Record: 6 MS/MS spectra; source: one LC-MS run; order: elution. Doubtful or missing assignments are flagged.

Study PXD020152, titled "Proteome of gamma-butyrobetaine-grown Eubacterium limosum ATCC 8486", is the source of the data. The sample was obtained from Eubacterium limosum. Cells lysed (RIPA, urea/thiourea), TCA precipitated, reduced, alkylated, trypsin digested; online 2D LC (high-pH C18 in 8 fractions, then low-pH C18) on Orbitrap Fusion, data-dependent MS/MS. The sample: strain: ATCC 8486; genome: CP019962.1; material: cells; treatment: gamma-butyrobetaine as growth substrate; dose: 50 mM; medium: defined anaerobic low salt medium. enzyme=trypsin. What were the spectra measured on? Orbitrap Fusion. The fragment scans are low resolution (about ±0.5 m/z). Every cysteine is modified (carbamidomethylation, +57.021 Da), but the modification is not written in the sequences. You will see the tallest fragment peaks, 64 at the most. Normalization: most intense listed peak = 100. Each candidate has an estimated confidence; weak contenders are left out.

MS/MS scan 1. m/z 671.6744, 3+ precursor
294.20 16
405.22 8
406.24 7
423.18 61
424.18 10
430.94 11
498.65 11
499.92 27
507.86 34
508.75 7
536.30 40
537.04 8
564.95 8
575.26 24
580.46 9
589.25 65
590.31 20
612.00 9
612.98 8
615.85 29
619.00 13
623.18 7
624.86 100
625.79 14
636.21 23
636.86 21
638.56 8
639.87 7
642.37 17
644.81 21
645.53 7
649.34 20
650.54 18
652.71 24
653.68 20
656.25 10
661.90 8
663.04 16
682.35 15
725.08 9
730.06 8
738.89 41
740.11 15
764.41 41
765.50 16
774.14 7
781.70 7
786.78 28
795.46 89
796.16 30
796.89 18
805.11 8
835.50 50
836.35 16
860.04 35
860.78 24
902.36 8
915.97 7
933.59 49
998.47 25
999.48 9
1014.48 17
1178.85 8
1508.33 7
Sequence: no reliable match
Neutral mass: 2012.001 Da

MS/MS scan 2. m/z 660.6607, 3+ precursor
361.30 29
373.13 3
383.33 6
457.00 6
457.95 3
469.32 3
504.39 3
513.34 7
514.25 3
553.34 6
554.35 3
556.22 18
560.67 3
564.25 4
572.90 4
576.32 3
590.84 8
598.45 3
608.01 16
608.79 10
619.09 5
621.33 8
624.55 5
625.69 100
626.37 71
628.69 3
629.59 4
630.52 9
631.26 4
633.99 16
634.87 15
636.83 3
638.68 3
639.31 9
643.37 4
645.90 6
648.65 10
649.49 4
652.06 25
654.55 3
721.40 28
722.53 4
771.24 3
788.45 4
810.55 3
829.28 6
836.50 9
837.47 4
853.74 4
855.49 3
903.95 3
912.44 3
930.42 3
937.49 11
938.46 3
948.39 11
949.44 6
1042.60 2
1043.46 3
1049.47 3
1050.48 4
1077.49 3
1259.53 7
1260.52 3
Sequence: unidentified
Neutral mass: 1978.960 Da

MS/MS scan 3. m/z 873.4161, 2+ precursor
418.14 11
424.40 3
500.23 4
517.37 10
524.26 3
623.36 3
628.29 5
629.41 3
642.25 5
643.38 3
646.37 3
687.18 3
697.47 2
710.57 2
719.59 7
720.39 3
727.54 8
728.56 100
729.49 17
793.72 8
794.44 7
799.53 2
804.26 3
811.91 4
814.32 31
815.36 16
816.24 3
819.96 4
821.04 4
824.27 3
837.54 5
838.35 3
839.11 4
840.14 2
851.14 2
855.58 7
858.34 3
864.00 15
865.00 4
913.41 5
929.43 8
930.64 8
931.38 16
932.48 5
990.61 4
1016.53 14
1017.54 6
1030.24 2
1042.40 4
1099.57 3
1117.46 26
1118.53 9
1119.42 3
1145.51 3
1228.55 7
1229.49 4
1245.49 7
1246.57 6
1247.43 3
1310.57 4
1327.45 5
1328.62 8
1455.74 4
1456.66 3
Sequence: TGMPIQTSDPAEVGADR picked at isotope +1 (90%)
Molecular formula: C71H117N21O28S | Theoretical neutral mass: 1743.8098 Da | Matched intensity: 61% | Bond coverage: 10 of 16 | Neutral mass: 1744.818 Da (M+1 peak) | Residues the ladder does not order: T1-G2, P4-I5, P10-A11, G14-R17
Peaks accounted for: 418.14 y4, 517.37 y5, 646.37 y6, 814.32 y8, 929.43 y9, 1016.53 y10, 1117.46 y11, 1245.49 y12, 623.36 y12^2, 728.56 y14^2, 793.72 y15^2, 931.38 b9, 913.41 b9-18, 1310.57 b13-17, 864.00 prec-18^2, 815.36 y8 iso1, 932.48 b9 iso1, 1017.54 y10 iso1, 1118.53 y11 iso1, 1246.57 y12 iso1

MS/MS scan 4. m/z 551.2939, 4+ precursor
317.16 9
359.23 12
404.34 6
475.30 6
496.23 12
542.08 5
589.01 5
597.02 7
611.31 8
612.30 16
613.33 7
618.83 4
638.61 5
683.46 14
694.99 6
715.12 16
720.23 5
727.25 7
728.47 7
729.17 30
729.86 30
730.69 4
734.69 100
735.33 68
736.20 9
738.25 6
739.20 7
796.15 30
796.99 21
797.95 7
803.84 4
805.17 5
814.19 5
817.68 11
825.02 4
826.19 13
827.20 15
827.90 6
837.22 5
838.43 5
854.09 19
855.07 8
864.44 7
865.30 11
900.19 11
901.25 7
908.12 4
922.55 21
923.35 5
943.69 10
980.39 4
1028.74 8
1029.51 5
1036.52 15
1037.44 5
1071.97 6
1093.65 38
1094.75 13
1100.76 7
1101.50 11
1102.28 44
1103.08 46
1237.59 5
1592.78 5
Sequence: no peptide assigned
Neutral mass: 2201.146 Da

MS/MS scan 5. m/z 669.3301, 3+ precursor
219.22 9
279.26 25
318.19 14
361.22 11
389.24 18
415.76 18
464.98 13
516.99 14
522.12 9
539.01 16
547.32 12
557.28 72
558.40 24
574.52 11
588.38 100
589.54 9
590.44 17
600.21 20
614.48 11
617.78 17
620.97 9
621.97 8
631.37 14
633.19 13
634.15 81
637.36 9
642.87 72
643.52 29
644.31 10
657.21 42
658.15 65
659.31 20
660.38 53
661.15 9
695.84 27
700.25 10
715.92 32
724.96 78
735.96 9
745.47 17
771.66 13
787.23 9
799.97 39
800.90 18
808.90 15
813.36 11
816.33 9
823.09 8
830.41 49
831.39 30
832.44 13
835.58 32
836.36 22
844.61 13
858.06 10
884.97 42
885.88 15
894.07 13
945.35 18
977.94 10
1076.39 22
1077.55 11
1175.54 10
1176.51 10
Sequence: none found
Neutral mass: 2004.968 Da

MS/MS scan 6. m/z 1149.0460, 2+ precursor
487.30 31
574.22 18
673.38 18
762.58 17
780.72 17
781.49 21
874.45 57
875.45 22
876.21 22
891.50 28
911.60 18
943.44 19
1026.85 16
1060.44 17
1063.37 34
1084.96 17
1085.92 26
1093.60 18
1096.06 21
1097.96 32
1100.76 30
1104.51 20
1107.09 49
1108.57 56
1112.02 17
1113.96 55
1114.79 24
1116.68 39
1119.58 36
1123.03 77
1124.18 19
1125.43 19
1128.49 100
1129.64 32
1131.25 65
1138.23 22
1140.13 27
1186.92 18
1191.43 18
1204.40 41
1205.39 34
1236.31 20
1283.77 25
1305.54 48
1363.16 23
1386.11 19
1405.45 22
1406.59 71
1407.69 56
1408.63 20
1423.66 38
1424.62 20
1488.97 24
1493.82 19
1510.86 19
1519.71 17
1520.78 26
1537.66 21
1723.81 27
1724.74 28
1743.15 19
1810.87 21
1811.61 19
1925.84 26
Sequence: no confident match
Neutral mass: 2296.077 Da